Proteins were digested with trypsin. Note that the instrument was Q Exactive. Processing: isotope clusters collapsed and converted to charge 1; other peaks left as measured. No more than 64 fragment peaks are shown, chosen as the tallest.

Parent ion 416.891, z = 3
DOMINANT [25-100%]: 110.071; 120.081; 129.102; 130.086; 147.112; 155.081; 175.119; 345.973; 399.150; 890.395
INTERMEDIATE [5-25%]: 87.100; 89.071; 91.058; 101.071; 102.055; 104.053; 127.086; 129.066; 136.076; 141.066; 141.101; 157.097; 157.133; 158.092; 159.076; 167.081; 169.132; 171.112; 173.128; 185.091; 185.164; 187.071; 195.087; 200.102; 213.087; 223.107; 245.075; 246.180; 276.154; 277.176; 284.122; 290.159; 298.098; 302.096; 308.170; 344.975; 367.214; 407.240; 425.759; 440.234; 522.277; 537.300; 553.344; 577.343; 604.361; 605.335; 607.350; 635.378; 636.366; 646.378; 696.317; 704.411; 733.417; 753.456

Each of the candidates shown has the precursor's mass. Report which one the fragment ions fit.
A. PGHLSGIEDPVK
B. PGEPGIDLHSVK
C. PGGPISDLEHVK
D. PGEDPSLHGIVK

(D)

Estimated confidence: firm, 99%
Peak identities: y1 147.112; y2 246.180; y5 553.344; y5^2 277.176; y7 753.456; y8^2 425.759; b2 155.081; b3 284.122; b4 399.150; b7 696.317; b9 890.395; y1-H2O 129.102; y1-NH3 130.086; a2 127.086; int(GED) 302.096; int(LHG) 308.170; int(HGIV) 407.240; int(PSLHGI) 605.335; Imm-E 102.055; Imm-H 110.071